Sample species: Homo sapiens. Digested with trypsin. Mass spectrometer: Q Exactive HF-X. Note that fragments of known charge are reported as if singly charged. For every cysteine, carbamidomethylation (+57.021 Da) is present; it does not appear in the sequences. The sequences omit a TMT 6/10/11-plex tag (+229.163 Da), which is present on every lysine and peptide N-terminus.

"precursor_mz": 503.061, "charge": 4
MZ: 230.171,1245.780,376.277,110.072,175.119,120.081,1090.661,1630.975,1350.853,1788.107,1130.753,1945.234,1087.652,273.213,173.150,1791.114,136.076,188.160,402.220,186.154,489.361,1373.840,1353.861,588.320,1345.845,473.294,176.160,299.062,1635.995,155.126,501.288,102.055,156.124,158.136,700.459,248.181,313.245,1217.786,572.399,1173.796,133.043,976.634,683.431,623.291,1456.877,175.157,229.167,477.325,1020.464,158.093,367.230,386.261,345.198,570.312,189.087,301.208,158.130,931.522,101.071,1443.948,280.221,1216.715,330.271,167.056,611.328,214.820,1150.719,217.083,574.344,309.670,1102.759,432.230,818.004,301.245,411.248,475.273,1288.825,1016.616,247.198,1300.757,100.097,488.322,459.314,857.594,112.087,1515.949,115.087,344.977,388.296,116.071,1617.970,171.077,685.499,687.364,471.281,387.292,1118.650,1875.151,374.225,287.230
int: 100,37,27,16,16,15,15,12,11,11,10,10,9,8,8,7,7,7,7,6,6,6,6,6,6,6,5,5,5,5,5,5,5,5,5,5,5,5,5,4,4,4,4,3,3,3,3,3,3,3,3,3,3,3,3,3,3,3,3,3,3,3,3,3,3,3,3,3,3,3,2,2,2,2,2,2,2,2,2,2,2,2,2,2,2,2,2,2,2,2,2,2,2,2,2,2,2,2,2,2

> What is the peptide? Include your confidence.
AKKDDQM(ox)LK (confidence 99%)

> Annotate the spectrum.
101.071 -> Q immonium | 230.171 -> tag ion | 273.213 -> a1 | 301.208 -> b1 | 376.277 -> y1 | 489.361 -> y2 | 572.399 -> y3-CH4SO | 700.459 -> y4-CH4SO | 1102.759 -> a4 | 1130.753 -> b4 | 1217.786 -> a5 | 1245.780 -> b5 | 1345.845 -> a6 | 1373.840 -> b6 | 1456.877 -> b7-CH4SO

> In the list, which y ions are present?
y1 and y2.

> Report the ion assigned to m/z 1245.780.
m/z 1245.780 is identified as b5, representing the first 5 residues (AKKDD), charge 1+.